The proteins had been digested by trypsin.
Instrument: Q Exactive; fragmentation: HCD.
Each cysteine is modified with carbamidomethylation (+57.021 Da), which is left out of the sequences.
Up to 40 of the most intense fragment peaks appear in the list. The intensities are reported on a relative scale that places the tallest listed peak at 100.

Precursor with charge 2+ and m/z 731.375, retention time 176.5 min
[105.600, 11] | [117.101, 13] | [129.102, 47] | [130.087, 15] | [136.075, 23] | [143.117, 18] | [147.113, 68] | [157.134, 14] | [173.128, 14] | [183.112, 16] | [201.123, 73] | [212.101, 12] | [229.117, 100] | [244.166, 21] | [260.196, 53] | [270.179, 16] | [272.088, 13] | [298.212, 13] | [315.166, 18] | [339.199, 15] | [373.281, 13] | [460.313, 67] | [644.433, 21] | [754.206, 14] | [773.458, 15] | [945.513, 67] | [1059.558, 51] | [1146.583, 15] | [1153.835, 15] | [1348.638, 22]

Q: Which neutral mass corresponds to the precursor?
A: Result 1460.735 Da; calc: (m/z − 1.00728) × 2.

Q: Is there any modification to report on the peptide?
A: None.

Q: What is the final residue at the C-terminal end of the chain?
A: K, lysine.

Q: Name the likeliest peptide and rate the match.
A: IDSSNGDEAISIIK
Confidence in the match: 0.99

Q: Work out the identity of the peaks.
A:
  229.117 b2
  201.123 a2
  147.113 y1
  460.313 y4
  945.513 y9
  260.196 y2
  1059.558 y10
  129.102 y1-H2O
  1348.638 y13
  644.433 y6
  1146.583 y11
  130.087 y1-NH3
  373.281 y3

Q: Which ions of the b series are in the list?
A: b2.

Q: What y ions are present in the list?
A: y1, y2, y3, y4, y6, y9, y10, y11 and y13.

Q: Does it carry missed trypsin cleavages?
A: There are none.